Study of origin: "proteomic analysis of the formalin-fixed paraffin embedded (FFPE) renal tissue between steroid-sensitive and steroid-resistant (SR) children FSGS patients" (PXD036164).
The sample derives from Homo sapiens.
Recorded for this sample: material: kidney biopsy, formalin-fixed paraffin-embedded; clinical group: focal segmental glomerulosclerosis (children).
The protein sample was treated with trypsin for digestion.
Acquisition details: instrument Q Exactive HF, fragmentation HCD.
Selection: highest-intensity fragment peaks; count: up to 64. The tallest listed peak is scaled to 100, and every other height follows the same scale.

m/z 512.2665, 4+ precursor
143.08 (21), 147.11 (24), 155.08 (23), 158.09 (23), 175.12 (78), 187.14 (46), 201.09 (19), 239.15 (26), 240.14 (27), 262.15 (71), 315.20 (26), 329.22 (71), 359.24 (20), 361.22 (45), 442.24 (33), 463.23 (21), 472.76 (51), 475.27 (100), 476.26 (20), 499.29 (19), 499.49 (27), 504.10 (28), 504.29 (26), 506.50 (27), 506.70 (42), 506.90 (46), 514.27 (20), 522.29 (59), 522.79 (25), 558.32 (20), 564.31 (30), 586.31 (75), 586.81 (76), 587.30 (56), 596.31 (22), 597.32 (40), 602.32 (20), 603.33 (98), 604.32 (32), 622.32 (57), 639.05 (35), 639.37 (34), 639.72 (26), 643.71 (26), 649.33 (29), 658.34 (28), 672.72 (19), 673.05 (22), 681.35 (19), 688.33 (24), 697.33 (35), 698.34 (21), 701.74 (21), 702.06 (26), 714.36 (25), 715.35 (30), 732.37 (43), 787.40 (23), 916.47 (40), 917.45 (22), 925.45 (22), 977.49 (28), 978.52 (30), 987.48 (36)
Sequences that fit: {"KQPPHQVEVEAAEQNVSR": 0.90}
Share of listed intensity explained: 40% | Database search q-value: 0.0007 | Taxon: Homo sapiens
Explained peaks: y1-NH3+ (158.09), y1+ (175.12), b2-H2O+ (239.15), b2-NH3+ (240.14), y2+ (262.15), y3+ (361.22), b8++ (472.76), y4+ (475.27), b9++ (522.29), y5-NH3+ (586.31), b10++ (586.81), y5+ (603.33), b11++ (622.32), b12-NH3++ (649.33), y6-H2O+ (714.36), y6-NH3+ (715.35), y6+ (732.37)